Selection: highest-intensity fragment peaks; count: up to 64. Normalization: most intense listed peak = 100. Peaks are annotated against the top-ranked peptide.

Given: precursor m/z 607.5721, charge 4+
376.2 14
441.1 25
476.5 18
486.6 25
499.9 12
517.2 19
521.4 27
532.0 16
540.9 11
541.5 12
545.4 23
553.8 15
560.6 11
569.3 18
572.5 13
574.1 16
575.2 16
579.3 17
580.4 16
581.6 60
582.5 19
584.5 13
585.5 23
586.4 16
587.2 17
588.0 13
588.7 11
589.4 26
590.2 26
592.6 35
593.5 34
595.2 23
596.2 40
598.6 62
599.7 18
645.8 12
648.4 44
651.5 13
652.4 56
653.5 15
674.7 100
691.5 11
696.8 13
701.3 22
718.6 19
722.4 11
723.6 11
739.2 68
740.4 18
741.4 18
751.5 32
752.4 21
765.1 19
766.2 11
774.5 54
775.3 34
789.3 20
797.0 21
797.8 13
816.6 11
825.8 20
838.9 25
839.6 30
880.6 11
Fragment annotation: y10(2+) at 581.6, y12(2+) +GE at 674.7, y14(2+) +AE at 774.5, y15(2+) +E at 838.9, b5 at 521.4, b6 +M at 652.4, b7 +V at 751.5, b8 +E at 880.6, y13(2+) or b14(2+) at 739.2, b6 M+1 at 653.5
Call: HQAIAMVEAEGEPNRVLAVHQK (99%)
Modifications: none
Intensity explained: 30%
Taxon: Acidithiobacillus caldus
Residues the ladder does not order: H1-A5, A9-E10, G11-E12, P13-K22

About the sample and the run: Derived from Acidithiobacillus caldus. Experimental condition: strain: DSM 8584; genome: GCF_000175575.2; setting: axenic continuous culture, 38 °C; medium: Mackintosh basal salt medium with 5 mM potassium tetrathionate, pH 2.0. Digest: trypsin. Spectra were recorded on LTQ Orbitrap Elite using CID fragmentation. The fragment scans are low resolution (about ±0.5 m/z).